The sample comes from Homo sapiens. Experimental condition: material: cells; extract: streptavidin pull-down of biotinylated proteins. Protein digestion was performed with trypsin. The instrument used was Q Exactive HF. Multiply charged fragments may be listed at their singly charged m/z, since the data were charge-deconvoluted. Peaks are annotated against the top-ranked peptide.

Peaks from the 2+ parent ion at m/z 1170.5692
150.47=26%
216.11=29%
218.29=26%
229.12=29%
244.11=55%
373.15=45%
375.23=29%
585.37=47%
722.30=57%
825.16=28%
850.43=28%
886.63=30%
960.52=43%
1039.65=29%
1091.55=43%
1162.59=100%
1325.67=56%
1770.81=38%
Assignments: a2+ (216.11); int(EV) (229.12); b2+ (244.11); b3+ (373.15); y3+ (375.23); y5+ (585.37); y8+ (960.52); y9+ (1091.55); y10+ (1162.59); y11+ (1325.67)
Proposed peptide: GWEVVESDLYAMNFNPIISR
Estimated confidence: good, 90%
Not ruled out: -
Modified residues: none | Calculated monoisotopic mass: 2339.1256 Da | Precursor mass error: -0.8 ppm | Matched intensity: 64% | From protein: NAD(P)H dehydrogenase [quinone] 1 (NQO1, P15559) | Residues: 34-53 | Neutral mass: 2339.124 Da